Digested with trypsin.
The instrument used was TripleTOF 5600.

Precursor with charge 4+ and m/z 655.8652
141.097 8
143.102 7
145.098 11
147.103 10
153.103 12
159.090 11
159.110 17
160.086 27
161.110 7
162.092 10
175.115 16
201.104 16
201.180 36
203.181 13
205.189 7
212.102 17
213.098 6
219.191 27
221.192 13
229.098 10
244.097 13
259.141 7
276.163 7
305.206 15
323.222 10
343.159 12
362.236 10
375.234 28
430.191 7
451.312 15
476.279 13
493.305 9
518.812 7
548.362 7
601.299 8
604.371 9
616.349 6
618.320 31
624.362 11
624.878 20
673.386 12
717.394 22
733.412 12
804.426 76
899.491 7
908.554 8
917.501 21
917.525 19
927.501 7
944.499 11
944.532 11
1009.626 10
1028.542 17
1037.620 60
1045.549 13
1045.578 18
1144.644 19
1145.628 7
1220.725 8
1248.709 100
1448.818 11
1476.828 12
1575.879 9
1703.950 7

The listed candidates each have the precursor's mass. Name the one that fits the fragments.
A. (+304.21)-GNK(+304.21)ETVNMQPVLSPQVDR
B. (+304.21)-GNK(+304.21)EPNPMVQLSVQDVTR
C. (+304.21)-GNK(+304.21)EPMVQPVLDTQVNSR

B, (+304.21)-GNK(+304.21)EPNPMVQLSVQDVTR. Compare the matched b and y ions: 4 for A, 16 for B and 3 for C.

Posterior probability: 99%
Assignments: b(6) (1248.709); y(7) (804.426); b(4) (1037.620); y(5) (618.320); y(3) (375.234); y(6) (717.394); y(8) (917.501); y(10) (1144.644); y(9) (1045.578); int. PN (212.102); y(9)-NH3 (1028.542); b(2) (476.279); b(7)^2 (673.386); b(8) (1476.828); a(8) (1448.818); b(1) (362.236); a(4) (1009.626); b(9) (1575.879); y(5)-NH3 (601.299); a(6) (1220.725); y(2) (276.163); y(2)-NH3 (259.141); y(8)-H2O (899.491); int. SVQD (430.191); b(10) (1703.950); b(6)-NH3^2 (616.349)